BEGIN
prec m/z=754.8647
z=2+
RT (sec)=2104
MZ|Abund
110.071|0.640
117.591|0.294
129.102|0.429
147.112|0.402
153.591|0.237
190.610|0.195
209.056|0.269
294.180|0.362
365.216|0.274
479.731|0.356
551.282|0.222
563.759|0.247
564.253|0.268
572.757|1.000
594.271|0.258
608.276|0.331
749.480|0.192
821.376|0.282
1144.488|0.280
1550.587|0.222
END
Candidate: EYGRFPAHADAFK (90%)
Modifications: none; Molecular formula: C70H97N19O19; Precursor error: -4.0 ppm; Intensity explained: 67%; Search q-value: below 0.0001; Protein match: Uncharacterized protein (NITMOv2_0519, A0A0K2G7Q4); Residues: 373-385; Species: Nitrospira moscoviensis; Residues the ladder does not order: E1-H8, A9-D10
Assignments: 110.071 is immonium H, 129.102 is y1-H2O, 147.112 is y1, 294.180 is y2, 365.216 is y3, 479.731 is b8(2+), 551.282 is y5, 563.759 is b10-H2O(2+), 564.253 is b10-NH3(2+), 572.757 is b10(2+), 608.276 is b11(2+)

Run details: Taxonomy: Nitrospira moscoviensis. Conditions of this sample: run type: fraction series; strain: M-1; genome: NZ_CP011801.1; material: cells; medium: NOB mineral salts medium with nitrite; setting: membrane bioreactor, steady state; extract: soluble protein fraction, high pH reversed-phase fractionated; fraction: high pH fraction 8. Protease: trypsin. The experiment used Q Exactive as its mass spectrometer.